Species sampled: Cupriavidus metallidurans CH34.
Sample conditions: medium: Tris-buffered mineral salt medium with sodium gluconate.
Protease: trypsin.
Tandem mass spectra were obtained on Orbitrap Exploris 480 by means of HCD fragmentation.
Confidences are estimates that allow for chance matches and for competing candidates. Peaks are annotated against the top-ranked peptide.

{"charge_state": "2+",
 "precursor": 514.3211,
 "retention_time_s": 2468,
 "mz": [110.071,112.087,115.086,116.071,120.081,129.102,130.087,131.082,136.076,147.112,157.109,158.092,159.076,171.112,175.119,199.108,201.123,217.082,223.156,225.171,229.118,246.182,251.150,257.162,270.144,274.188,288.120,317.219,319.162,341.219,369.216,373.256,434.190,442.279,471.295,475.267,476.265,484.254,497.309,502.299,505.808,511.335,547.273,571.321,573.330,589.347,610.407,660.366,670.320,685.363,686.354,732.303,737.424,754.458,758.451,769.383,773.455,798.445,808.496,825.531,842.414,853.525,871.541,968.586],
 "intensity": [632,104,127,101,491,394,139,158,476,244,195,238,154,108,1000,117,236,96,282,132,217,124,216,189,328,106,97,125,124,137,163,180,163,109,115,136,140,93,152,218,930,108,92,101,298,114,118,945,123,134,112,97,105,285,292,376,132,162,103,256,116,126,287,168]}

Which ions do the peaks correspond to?
imm. R-NH3 112.087, y1-H2O 157.109, y1-NH3 158.092, y1 175.119, y2-NH3 257.162, y2 274.188, internal-GALV 341.219, b8-NH3^2+ 369.216, prec-NH3^2+ 505.808, b5 511.335, b6 610.407, b8-NH3 737.424, b8 754.458, y8 758.451, a9 825.531, b9 853.525, y9 871.541

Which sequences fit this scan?
RLGALVSGVR
ID confidence: very high
Likely co-fragmented peptide: VEINEVAPR, 2+, precursor 513.78. Ions: b2 229.118, y4 442.279, y5 571.321, y6 685.363, y7 798.445